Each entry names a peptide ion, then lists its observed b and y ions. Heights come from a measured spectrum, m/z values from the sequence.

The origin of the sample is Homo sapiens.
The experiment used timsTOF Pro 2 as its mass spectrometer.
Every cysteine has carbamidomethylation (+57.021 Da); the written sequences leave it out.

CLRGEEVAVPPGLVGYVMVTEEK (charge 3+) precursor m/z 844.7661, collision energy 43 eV
pk 373.169 84.0 "b6++"; pk 422.703 85.5 "b7++"; pk 430.223 65.6 "b3"; pk 507.755 100.0 "b9++"; pk 605.314 60.3 "y5"; pk 711.371 39.7 "y13++"
pk 736.355 42.0 "y6"; pk 745.330 51.1 "b6"; pk 759.897 71.8 "y14++"; pk 809.431 62.6 "y15++"; pk 835.423 63.4 "y7"; pk 844.398 64.9 "b7"
pk 844.950 32.8 "y16++"; pk 915.435 61.8 "b8"; pk 998.486 46.6 "y8"; pk 1014.504 35.9 "b9"; pk 1055.508 51.9 "y9"; pk 1154.576 44.3 "y10"
pk 1193.593 58.8 "b22++"; pk 1267.660 32.1 "y11"; pk 1421.734 42.0 "y13"

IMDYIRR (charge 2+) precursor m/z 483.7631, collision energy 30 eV
pk 245.132 57.3 "b2"; pk 331.220 36.0 "y2"; pk 360.159 98.9 "b3"; pk 607.367 100.0 "y4"; pk 722.394 96.6 "y5"; pk 792.407 31.5 "b6"
pk 853.435 62.9 "y6"

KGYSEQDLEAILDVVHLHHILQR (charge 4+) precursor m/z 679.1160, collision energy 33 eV
pk 303.178 3.4 "y2"; pk 333.706 31.6 "y5++"; pk 347.164 31.9 "b6++"; pk 404.677 39.3 "b7++"; pk 416.262 39.3 "y3"; pk 436.219 26.9 "b4"
pk 461.219 42.1 "b8++"; pk 525.741 61.9 "b9++"; pk 527.307 22.3 "y8++"; pk 529.346 17.7 "y4"; pk 561.259 25.1 "b10++"; pk 565.262 12.4 "b5"
pk 576.841 22.6 "y9++"; pk 617.801 5.9 "b11++"; pk 626.375 60.1 "y10++"; pk 666.405 18.9 "y5"; pk 674.343 22.6 "b12++"; pk 683.889 36.5 "y11++"
pk 693.320 15.8 "b6"; pk 731.857 20.4 "b13++"; pk 740.431 100.0 "y12++"; pk 796.973 78.3 "y13++"; pk 803.464 20.1 "y6"; pk 808.347 46.1 "b7"
pk 832.491 27.2 "y14++"; pk 897.013 56.3 "y15++"; pk 916.548 16.7 "y7"; pk 921.431 29.1 "b8"; pk 1011.068 13.9 "y17++"; pk 1024.526 18.3 "b18++"
pk 1050.474 2.8 "b9"; pk 1053.606 18.9 "y8"; pk 1121.511 30.6 "b10"; pk 1152.675 17.0 "y9"; pk 1234.595 13.9 "b11"; pk 1251.743 12.1 "y10"
pk 1264.666 14.9 "y21++"

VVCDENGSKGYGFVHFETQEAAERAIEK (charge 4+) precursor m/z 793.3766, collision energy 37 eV
pk 373.214 62.1 "y6++"; pk 389.239 31.0 "y3"; pk 474.202 73.1 "b4"; pk 603.244 53.8 "b5"; pk 623.325 69.7 "y11++"; pk 707.309 6.2 "b13++"
pk 717.287 31.0 "b6"; pk 745.420 13.1 "y6"; pk 756.843 100.0 "b14++"; pk 761.381 45.5 "y13++"; pk 816.457 39.3 "y7"; pk 825.372 41.4 "b15++"
pk 829.910 40.0 "y14++"; pk 861.341 49.0 "b8"; pk 981.489 47.6 "y17++"; pk 989.436 36.5 "b9"; pk 1016.537 57.2 "y9"; pk 1046.457 33.8 "b10"
pk 1063.021 51.0 "y18++"; pk 1077.981 60.0 "b19++"; pk 1142.502 31.7 "b20++"; pk 1245.643 32.4 "y11"; pk 1374.686 44.1 "y12"; pk 1413.610 22.8 "b13"
pk 1512.679 6.9 "b14"; pk 1521.754 15.2 "y13"